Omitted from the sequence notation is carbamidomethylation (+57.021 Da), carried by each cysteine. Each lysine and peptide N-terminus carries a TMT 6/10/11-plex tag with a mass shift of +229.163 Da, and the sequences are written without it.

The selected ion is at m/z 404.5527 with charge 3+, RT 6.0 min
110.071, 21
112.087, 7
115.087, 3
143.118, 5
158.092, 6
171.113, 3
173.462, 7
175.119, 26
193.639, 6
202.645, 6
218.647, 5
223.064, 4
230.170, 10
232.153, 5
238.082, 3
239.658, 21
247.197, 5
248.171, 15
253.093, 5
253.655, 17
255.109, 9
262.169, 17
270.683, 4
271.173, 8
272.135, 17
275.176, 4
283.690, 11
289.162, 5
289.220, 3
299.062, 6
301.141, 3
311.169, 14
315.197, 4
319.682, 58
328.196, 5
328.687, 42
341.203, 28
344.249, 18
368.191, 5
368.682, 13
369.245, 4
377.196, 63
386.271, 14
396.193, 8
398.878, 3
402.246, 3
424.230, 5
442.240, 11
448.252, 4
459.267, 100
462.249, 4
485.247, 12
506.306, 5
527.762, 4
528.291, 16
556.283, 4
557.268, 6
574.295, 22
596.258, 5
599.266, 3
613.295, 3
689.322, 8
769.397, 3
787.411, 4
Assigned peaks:
175.12	y(1)
689.32	y(5)
386.27	b(1)
193.64	b(1)^2+
262.17	b(2)^2+
158.09	y(1)-NH3
506.31	b(2)-NH3
253.66	b(2)-NH3^2+
398.88	prec-NH3^3+
110.07	immonium H
112.09	immonium R-NH3
230.17	intact tag
Suggested sequence: RHEEQQR
Reliability: more likely than not, 65%
Runners-up: something else, less likely, 35%

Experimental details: Sample species: Homo sapiens. Conditions of this sample: material: sperm from semen; clinical group: normal. The protease used was trypsin. The mass spectrometer used was Orbitrap Fusion, with HCD as the fragmentation method.